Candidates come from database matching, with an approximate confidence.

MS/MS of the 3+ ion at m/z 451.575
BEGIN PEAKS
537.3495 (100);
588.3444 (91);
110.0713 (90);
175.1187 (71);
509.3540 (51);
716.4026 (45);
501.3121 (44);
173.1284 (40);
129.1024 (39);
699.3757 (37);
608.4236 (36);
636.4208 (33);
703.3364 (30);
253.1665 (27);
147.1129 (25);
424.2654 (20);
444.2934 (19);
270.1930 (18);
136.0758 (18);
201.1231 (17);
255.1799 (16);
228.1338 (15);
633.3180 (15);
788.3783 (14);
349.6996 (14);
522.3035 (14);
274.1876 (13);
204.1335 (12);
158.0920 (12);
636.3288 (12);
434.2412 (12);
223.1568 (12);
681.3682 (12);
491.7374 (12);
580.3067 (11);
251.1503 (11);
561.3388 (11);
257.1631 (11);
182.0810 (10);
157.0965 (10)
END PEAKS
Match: HLDTLHNFVTR (90%)
Modifications: none
Monoisotopic mass: 1351.6997 Da
Explained intensity: 20%
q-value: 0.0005
Protein match: Dystonin (DST, A0AAA9SCC2)
Organism: Bos taurus
Observed mass: 1351.703 Da
Ions assigned: 110.0713 = Imm-H | 158.0920 = y1-NH3 | 175.1187 = y1 | 223.1568 = a2 | 251.1503 = b2 | 522.3035 = y4 | 580.3067 = b5
Probably co-isolated: LRPGIVQSGGIVR [z=3] - 270.1930 = b2 | 274.1876 = y2 | 424.2654 = b4 | 444.2934 = y4 | 501.3121 = y5 | 537.3495 = b5 | 588.3444 = y6 | 636.4208 = b6 | 716.4026 = y7

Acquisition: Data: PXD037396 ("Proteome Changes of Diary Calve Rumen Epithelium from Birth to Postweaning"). Taxon: Bos taurus. The sample: strain: Holstein; material: rumen epithelium. The digestion used trypsin. Recorded with HCD fragmentation (instrument: Q Exactive HF).